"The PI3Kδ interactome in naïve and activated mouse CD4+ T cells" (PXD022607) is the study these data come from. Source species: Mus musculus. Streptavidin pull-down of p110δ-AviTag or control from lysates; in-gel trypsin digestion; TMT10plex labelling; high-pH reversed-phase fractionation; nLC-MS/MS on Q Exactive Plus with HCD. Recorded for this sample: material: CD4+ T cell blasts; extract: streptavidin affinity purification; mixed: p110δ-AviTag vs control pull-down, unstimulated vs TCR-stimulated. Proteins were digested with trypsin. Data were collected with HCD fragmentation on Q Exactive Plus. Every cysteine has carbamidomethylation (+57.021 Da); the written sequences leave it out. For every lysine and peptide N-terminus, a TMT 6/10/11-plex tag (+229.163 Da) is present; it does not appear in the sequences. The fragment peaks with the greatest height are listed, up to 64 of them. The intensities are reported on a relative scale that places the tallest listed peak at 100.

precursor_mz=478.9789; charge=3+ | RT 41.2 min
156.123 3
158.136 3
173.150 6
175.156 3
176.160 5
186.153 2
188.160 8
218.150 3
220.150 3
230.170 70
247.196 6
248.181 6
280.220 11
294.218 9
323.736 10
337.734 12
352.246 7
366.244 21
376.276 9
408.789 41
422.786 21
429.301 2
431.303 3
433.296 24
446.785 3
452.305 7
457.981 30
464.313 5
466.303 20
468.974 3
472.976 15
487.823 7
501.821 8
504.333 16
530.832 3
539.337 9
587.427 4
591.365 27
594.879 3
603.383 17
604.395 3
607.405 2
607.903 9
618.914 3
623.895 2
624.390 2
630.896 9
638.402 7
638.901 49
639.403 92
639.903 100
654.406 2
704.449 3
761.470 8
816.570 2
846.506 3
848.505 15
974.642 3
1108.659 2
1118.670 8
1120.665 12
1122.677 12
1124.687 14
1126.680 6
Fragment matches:
376.276	y1 +K
433.296	y2 +G
504.333	y3 +A
591.365	y4 +S
704.449	y5 +L
761.470	y6 +G
848.505	y7 +S
587.427	b1 +K
294.218	b1^2
337.734	b2^2 +S
366.244	b3^2 +G
422.786	b4^2 +L
466.303	b5^2 +S
501.821	b6^2 +A
472.976	parent-H2O^3
230.170	cleaved tag
Suggested sequence: KSGLSAGK - 99%
Molecular formula: C55[13C]12H118N13[15N]3O17
Theoretical neutral mass: 1433.9174 Da
Matched intensity: 34%
Cleavages seen: 7 of 7
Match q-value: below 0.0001
Taxon: Mus musculus
Neutral mass: 1433.915 Da
Residues whose order the peaks leave open: none